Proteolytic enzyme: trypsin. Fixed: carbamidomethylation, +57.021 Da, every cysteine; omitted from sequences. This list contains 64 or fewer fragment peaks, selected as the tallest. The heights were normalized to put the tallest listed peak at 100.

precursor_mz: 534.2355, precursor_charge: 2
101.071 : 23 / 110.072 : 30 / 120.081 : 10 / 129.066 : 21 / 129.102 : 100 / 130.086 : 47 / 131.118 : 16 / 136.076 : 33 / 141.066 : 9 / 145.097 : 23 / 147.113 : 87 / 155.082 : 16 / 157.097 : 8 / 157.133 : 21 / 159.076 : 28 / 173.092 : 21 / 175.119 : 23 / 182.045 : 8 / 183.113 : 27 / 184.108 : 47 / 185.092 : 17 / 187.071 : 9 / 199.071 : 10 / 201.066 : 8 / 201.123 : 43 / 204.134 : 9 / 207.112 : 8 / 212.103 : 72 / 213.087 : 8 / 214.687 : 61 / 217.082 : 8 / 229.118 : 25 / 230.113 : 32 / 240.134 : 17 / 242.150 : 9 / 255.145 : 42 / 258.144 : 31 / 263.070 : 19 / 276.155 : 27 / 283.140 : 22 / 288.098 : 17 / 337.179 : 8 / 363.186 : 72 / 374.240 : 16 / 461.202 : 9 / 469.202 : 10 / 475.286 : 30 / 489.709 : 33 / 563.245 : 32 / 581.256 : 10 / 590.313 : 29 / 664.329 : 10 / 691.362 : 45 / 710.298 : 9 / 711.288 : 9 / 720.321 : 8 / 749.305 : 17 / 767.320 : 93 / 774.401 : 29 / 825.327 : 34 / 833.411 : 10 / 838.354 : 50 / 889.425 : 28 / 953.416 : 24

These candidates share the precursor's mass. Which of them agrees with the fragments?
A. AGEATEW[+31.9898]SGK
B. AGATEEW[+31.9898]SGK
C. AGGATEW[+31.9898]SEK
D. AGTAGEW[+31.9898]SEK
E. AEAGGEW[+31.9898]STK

D

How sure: 0.90
Ion assignments: 147.113 = y1, 276.155 = y2, 363.186 = y3, 581.256 = y4, 710.298 = y5, 767.320 = y6, 838.354 = y7, 129.066 = b2, 230.113 = b3, 129.102 = y1-H2O, 130.086 = y1-NH3, 258.144 = y2-H2O, 563.245 = y4-H2O, 749.305 = y6-H2O, 461.202 = y8-H2O²⁺, 489.709 = y9-H2O²⁺, 212.103 = b3-H2O, 283.140 = b4-H2O, 469.202 = b6-H2O, 101.071 = a2, 141.066 = internal-GT-H2O, 145.097 = internal-TA-CO, 155.082 = internal-TA-H2O, 159.076 = internal-GT, 173.092 = internal-TA, 187.071 = internal-GE, 199.071 = internal-SE-H2O, 217.082 = internal-SE